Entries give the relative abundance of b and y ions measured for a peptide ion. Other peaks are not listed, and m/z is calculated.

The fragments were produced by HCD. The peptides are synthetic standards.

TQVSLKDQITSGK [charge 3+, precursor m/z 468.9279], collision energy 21
(230.114 : 32) b2
(291.166 : 1) y3
(329.182 : 5) b3
(392.214 : 3) y4
(438.743 : 3) y8++
(495.285 : 3) y9++
(505.298 : 1) y5
(538.801 : 33) y10++
(588.335 : 100) y11++
(652.364 : 4) y12++
(748.384 : 2) y7

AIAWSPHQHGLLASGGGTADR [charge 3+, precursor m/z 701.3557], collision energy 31
(175.119 : 32) y1
(185.128 : 92) b2
(256.166 : 43) b3
(519.252 : 8) y5
(529.277 : 11) b5
(543.267 : 21) b10++
(576.274 : 16) y6
(599.809 : 16) b11++
(606.310 : 6) y13++
(633.295 : 47) y7
(656.352 : 12) b12++
(670.339 : 13) y14++
(691.870 : 7) b13++
(720.327 : 78) y8
(738.869 : 53) y15++
(787.395 : 81) y16++
(791.364 : 82) y9
(830.911 : 58) y17++
(904.448 : 49) y10
(923.951 : 30) y18++
(959.469 : 100) y19++
(1017.532 : 8) y11
(1074.554 : 47) y12
(1085.528 : 7) b10
(1198.612 : 10) b11
(1211.613 : 38) y13
(1339.671 : 12) y14

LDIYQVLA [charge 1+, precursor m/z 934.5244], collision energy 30
(203.139 : 9) y2
(229.118 : 40) b2
(342.202 : 100) b3
(430.266 : 6) y4
(505.266 : 32) b4
(633.324 : 46) b5
(732.393 : 36) b6
(845.477 : 3) b7

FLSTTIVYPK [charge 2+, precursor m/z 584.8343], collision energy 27
(147.113 : 3) y1
(244.166 : 28) y2
(261.160 : 65) b2
(348.192 : 8) b3
(407.229 : 22) y3
(506.297 : 9) y4
(619.381 : 7) y5
(720.429 : 11) y6
(821.477 : 12) y7
(908.509 : 100) y8
(1021.593 : 7) y9

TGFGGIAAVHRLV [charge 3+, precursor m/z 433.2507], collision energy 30
(159.076 : 45) b2
(262.669 : 13) y4++
(306.145 : 3) b3
(312.203 : 4) y5++
(347.722 : 11) y6++
(383.240 : 34) y7++
(387.271 : 22) y3
(439.782 : 6) y8++
(468.293 : 14) y9++
(496.804 : 69) y10++
(524.330 : 77) y4
(570.338 : 17) y11++
(598.849 : 10) y12++
(623.399 : 48) y5
(694.436 : 65) y6
(765.473 : 100) y7
(878.557 : 5) y8
(935.578 : 5) y9
(992.600 : 15) y10

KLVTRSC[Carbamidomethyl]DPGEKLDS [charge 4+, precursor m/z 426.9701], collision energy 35
(106.050 : 38) y1
(221.077 : 8) y2
(242.186 : 9) b2
(299.705 : 3) b5++
(341.255 : 4) b3
(343.221 : 5) b6++
(373.190 : 16) y7++
(423.237 : 15) b7++
(462.256 : 15) y4
(480.750 : 100) b8++
(557.787 : 5) b10++
(591.298 : 11) y5
(622.309 : 8) b11++
(648.320 : 15) y6
(745.373 : 4) y7
(960.493 : 3) b8

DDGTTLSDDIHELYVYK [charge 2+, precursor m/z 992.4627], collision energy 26
(147.113 : 39) y1
(231.061 : 17) b2
(288.083 : 17) b3
(310.176 : 100) y2
(389.130 : 22) b4
(409.245 : 39) y3
(490.178 : 11) b5
(572.308 : 28) y4
(603.262 : 17) b6
(685.392 : 11) y5
(920.348 : 11) b9
(951.493 : 28) y7
(1064.578 : 11) y8
(1179.604 : 11) y9
(1294.631 : 11) y10
(1412.618 : 11) b13

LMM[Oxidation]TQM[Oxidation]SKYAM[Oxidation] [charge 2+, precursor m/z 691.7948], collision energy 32
(166.053 : 100) y1
(237.090 : 55) y2
(245.132 : 42) b2
(392.167 : 35) b3
(400.154 : 23) y3
(445.691 : 4) y7++
(493.215 : 7) b4
(496.215 : 7) y8++
(528.249 : 26) y4
(569.732 : 11) y9++
(615.281 : 54) y5
(621.273 : 6) b5
(635.253 : 4) y10++
(762.316 : 51) y6
(855.341 : 4) b7
(890.375 : 26) y7
(983.436 : 6) b8
(991.422 : 55) y8
(1138.458 : 22) y9
(1146.499 : 6) b9
(1217.536 : 6) b10

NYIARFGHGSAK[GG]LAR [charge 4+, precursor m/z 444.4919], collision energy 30
(175.119 : 25) y1
(180.124 : 3) y3++
(246.156 : 57) y2
(278.114 : 11) b2
(359.240 : 71) y3
(380.227 : 11) y6++
(383.206 : 4) b6++
(391.198 : 5) b3
(408.738 : 5) y7++
(411.716 : 11) b7++
(438.578 : 7) y11+++
(462.257 : 42) y12+++
(477.267 : 8) y8++
(480.246 : 10) b8++
(499.951 : 100) y13+++
(554.306 : 55) y14+++
(587.791 : 11) b11++
(601.378 : 8) y4
(657.363 : 4) y11++
(672.415 : 15) y5
(692.881 : 34) y12++
(749.423 : 5) y13++
(759.447 : 16) y6
(816.469 : 20) y7

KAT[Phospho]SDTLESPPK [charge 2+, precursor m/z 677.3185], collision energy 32
(147.113 : 8) y1
(200.139 : 46) b2
(244.166 : 65) y2
(341.218 : 100) y3
(381.153 : 7) b3
(428.250 : 42) y4
(557.293 : 5) y5
(583.212 : 6) b5
(684.260 : 3) b6
(771.425 : 14) y7
(797.344 : 5) b7
(886.452 : 7) y8
(926.387 : 12) b8
(973.484 : 29) y9
(1225.535 : 4) y11

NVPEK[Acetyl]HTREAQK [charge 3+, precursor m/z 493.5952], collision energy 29
(147.113 : 1) y1
(214.119 : 8) b2
(520.286 : 5) y8++
(584.807 : 4) y9++
(633.333 : 100) y10++
(732.400 : 1) y6
(869.459 : 2) y7